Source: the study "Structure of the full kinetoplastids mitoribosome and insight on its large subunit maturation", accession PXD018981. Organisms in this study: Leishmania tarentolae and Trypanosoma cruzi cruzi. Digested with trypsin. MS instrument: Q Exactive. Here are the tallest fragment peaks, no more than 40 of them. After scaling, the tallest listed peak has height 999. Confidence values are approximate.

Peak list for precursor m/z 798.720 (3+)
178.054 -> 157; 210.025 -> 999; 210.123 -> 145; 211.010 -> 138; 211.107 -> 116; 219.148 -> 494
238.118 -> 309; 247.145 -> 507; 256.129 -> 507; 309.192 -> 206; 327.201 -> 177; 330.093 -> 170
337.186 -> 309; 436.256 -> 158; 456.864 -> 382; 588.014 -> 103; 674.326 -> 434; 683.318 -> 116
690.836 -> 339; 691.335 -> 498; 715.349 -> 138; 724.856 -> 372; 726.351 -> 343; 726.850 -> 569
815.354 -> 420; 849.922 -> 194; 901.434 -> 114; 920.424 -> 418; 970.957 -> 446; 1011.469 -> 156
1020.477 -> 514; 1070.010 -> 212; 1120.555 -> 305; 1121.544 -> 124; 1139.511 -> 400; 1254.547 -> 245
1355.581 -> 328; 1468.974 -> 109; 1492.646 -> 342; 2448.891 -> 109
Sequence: GPTVVTPLHHTN(deam)SSQYPESWR (confidence 99%)
Modified residues: deamidation on N12; Chemical formula: C106H156N30O34; Calculated monoisotopic mass: 2393.1400 Da; Backbone bonds with an ion: 12 of 20; Neutral mass: 2393.138 Da
Interpreted peaks:
y17²⁺: 1020.477
b3: 256.129
y16²⁺: 970.957
y5: 674.326
y13²⁺: 815.354
y15²⁺: 920.424
y9: 1139.511
y12: 1492.646
y11: 1355.581
b4-H2O: 337.186
b3-H2O: 238.118
y19²⁺: 1120.555
y10: 1254.547
y18²⁺: 1070.010
b5-H2O: 436.256
y17-H2O²⁺: 1011.469
b14²⁺: 715.349